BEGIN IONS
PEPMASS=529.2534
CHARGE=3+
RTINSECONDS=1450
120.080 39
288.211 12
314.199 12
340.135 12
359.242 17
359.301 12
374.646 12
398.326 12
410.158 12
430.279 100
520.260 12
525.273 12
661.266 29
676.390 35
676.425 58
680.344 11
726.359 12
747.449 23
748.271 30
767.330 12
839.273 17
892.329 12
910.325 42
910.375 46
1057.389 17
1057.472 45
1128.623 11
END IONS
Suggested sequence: HPAEEDC(cam)AFVAALR [secure]
Formula: C68H104N20O22S; Calculated monoisotopic mass: 1584.7355 Da; Precursor error: +1.8 ppm; Bond coverage: 7 of 13; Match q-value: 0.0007; Protein: Amidase domain-containing protein (T265_08816, A0A075A737); Organism: Opisthorchis viverrini; Neutral mass: 1584.738 Da; Order not shown by the fragments: H1-D6, L13-R14
Interpreted peaks:
288.211  y2
359.242  y3
430.279  y4
676.425  y6
747.449  y7
340.135  b6(2+)
839.273  b7
910.325  b8
1057.389  b9
661.266  b6-H2O
892.329  b8-H2O
120.080  imm F

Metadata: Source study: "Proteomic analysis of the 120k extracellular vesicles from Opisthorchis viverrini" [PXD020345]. The origin of the sample is Opisthorchis viverrini. Conditions of this sample: material: 120k extracellular vesicles from adult worm excretory/secretory products; medium: RPMI 1640 with 1% glucose; extract: intravesicular cargo proteins (sonication release); fraction: gel slice 2. enzyme=trypsin. The instrument in this experiment was TripleTOF 6600.